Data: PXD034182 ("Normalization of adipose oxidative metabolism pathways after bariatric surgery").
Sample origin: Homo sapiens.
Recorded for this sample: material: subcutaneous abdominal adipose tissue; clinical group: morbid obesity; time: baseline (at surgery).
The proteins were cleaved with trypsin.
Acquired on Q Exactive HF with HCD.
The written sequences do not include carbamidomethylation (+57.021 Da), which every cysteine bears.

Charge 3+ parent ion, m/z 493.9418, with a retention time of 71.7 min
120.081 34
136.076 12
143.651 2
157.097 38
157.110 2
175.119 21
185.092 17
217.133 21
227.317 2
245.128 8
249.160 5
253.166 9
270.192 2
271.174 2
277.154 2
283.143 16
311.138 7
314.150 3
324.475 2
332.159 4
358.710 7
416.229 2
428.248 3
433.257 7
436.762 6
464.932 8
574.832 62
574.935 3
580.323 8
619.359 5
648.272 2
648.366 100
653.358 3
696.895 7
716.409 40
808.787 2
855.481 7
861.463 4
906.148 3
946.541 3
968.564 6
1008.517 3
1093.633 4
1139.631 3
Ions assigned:
| m/z | ion |
|---|---|
| 175.119 | y1+ |
| 619.359 | y5+ |
| 716.409 | y6+ |
| 358.710 | y6++ |
| 436.762 | y7++ |
| 574.832 | y9++ |
| 648.366 | y10++ |
| 696.895 | y11++ |
| 464.932 | y11+++ |
| 185.092 | b2+ |
| 332.159 | b3+ |
| 861.463 | b7+ |
| 653.358 | b11++ |
| 157.110 | y1-H2O+ |
| 270.192 | y2-H2O+ |
| 271.174 | y2-NH3+ |
| 855.481 | y7-NH3+ |
| 428.248 | y7-NH3++ |
| 968.564 | y8-NH3+ |
| 314.150 | b3-H2O+ |
| 157.097 | a2+ |
| 217.133 | int PF-CO |
| 245.128 | int PF |
| 249.160 | int YL-CO |
| 277.154 | int YL |
| 283.143 | int FY-CO |
| 311.138 | int FY |
| 433.257 | int YLR |
| 580.323 | int FYLR |
| 120.081 | imm F |
| 136.076 | imm Y |
Peptide matches:
#1 SPFYLRPPSFLR, probability 0.99
Modified residues: none
Chemical formula: C72H106N18O16
Monoisotopic mass: 1478.8034 Da
Cleavages seen: 7 of 11
From protein: Alpha-crystallin B chain (CRYAB, P02511)
Protein positions: 45-56
Taxon: Homo sapiens
Cleavage: one end was not made by the enzyme
Stretches of unproven order: Y4-L5, P8-L11